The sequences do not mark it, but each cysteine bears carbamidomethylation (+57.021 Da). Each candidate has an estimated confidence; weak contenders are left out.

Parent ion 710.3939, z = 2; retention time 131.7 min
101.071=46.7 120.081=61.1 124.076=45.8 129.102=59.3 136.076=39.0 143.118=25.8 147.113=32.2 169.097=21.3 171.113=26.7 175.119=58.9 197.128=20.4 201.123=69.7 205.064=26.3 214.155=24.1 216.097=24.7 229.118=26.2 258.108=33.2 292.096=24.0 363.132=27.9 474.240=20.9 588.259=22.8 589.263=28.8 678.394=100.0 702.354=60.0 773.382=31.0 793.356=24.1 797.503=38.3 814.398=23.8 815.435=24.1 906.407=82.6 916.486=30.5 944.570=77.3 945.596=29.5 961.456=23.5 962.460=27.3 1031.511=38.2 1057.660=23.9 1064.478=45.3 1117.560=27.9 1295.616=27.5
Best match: SGM[Oxidation]ALFANLRPVK, fairly high
Bond coverage: 5 of 12
Observed mass: 1418.773 Da
Identified fragments: 147.11 y1, 797.50 y7, 944.57 y8, 1057.66 y9, 292.10 b3, 363.13 b4, 129.10 y1-H2O, 678.39 precursor-CH4SO++, 120.08 immonium F

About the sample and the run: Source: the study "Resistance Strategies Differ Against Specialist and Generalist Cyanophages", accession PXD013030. Proteins were subjected to digestion with trypsin. The instrument was Q Exactive, and the fragmentation method was HCD.